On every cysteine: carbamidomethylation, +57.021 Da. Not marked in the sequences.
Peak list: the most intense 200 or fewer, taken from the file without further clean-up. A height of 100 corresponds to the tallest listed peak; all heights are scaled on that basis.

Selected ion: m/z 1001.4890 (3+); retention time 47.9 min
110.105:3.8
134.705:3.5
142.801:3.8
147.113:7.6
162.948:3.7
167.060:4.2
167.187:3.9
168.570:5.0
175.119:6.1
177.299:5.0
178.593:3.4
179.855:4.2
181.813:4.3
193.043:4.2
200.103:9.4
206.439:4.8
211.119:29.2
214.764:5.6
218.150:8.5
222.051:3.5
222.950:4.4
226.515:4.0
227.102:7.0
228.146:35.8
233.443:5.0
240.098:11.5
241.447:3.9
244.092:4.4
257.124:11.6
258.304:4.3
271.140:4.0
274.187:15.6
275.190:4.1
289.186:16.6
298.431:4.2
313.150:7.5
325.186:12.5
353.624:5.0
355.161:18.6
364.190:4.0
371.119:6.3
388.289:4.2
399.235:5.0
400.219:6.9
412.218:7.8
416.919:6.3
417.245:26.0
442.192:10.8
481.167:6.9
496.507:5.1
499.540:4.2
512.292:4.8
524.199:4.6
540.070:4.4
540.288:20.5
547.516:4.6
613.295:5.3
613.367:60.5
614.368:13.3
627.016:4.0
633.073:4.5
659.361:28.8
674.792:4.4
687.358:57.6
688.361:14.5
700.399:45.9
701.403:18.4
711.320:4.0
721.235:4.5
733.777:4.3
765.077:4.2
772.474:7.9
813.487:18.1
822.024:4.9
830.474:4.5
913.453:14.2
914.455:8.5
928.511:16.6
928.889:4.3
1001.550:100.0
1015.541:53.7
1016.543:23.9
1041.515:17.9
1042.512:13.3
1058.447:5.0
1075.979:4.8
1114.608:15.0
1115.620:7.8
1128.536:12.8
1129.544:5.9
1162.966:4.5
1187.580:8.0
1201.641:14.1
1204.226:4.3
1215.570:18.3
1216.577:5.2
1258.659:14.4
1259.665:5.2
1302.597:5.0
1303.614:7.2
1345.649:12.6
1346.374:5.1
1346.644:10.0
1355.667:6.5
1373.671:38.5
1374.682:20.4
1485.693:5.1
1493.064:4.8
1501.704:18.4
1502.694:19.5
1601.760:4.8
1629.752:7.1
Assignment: ARPSQFPEQSSSAQQN(deam)GSVSDISPVQAAK (very likely)
Molecular formula: C125H200N38O48 | Mass error: +2.5 ppm | Intensity explained: 63% | Protein match: Kinesin-like protein KIF2A (KIF2A, O00139) | Protein positions: 118-146 | Species: Homo sapiens | Observed mass: 3001.445 Da
Fragment matches: 147.11 is y(1); 218.15 is y(2); 289.19 is y(3); 417.25 is y(4); 613.37 is y(6); 700.40 is y(7); 813.49 is y(8); 928.51 is y(9); 1015.54 is y(10); 1114.61 is y(11); 1201.64 is y(12); 1258.66 is y(13); 228.15 is b(2); 540.29 is b(5); 687.36 is b(6); 913.45 is b(8); 1041.52 is b(9); 1128.54 is b(10); 1215.57 is b(11); 1302.60 is b(12); 1501.70 is b(14); 1629.75 is b(15); 399.24 is y(4)-H2O; 400.22 is y(4)-NH3; 1355.67 is y(14)-H2O; 211.12 is b(2)-NH3; 512.29 is a(5); 659.36 is a(6); 1187.58 is a(11); 1601.76 is a(15); 200.10 is int. AQ; 227.10 is int. PE; 244.09 is int. QN(deam); 257.12 is int. QQ; 271.14 is int. QAA; 313.15 is int. PSQ; 325.19 is int. PVQ; 355.16 is int. PEQ; 412.22 is int. SPVQ; 442.19 is int. PEQS; 614.37 is y(6) M+1; 688.36 is b(6) M+1; 701.40 is y(7) M+1; 914.46 is b(8) M+1; 1016.54 is y(10) M+1; 1042.51 is b(9) M+1; 1115.62 is y(11) M+1; 1129.54 is b(10) M+1; 1216.58 is b(11) M+1; 1259.67 is y(13) M+1

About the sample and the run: Sample source (organism): Homo sapiens. Experimental condition: clinical group: histologically normal; time: adult; material: frontal cortex; extract: SDS-PAGE gel protein fractionation; method: gel fractionation, LTQ Orbitrap Elite; fraction: 09. The proteins had been digested by trypsin. Fragmentation was carried out by HCD.